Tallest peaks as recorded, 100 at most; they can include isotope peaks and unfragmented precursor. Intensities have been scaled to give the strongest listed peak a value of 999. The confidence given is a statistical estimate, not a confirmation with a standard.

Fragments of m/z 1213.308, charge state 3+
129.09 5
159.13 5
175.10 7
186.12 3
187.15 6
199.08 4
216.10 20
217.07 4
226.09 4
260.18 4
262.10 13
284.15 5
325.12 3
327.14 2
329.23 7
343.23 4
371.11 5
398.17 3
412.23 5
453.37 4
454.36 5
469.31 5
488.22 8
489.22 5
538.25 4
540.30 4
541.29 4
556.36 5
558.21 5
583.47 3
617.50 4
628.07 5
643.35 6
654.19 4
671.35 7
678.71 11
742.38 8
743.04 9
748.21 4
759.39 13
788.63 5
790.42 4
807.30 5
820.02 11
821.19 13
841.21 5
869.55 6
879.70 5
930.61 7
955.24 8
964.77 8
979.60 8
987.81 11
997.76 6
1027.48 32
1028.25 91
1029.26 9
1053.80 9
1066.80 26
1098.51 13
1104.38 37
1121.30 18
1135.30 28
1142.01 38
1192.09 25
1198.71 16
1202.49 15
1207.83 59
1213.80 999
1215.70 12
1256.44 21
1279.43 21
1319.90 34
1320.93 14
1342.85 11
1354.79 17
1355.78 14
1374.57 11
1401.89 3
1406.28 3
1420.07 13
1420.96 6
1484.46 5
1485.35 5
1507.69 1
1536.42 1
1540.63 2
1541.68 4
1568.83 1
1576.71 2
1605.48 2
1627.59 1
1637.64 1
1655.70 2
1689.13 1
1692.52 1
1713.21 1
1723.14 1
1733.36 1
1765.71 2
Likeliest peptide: SQITQLESLKQLHGFTITEQPFPLQREPESR (0.99)
Bond coverage: 15 of 30
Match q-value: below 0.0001
Source protein: Centrosomal protein of 55 kDa (Cep55, Q8BT07)
Organism: Mus musculus
Precursor neutral mass: 3636.902 Da
Order not fixed by the main ion series: S1-Q2, T4-Q5, S8-L9, K10-Q11, G14-F15, T16-E19, P21-E27, P28-E29
Fragment matches:
- y1, 175.10
- b2-NH3, 199.08
- b2, 216.10
- y2, 262.10
- b3, 329.23
- b4-H2O, 412.23
- y4, 488.22
- b5-H2O, 540.30
- b5, 558.21
- b6, 671.35
- y11^2, 678.71
- y12^2, 742.38
- y16^2, 964.77
- y26^3, 1027.48
- y18^2, 1066.80
- y28^3, 1104.38
- y19^2, 1135.30
- y20^2, 1192.09
- b11, 1256.44
- y22^2, 1319.90
- y24^2, 1420.07
- y25^2, 1484.46

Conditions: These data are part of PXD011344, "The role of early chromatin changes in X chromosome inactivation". The sample is from Mus musculus. The study examines the order of chromatin and transcription changes during X chromosome loss of activity, induced by doxycycline-driven Xist expression in female mouse embryonic stem cells. To find HDAC3 interaction partners, anti-FLAG immunoprecipitations from endogenously 3xFLAG-tagged HDAC3 cells were compared with untagged parental cells by label-free mass spectrometry, in five replicates each. Sample details: strain: TX1072 female embryonic stem cell line or derived clone; material: embryonic stem cell nuclear extract; extract: anti-FLAG immunoprecipitation, on-bead digest. The protease here was trypsin. MS2 spectra: HCD, acquired on Orbitrap Fusion. Fragments were measured at unit resolution, so match them within 0.5 m/z.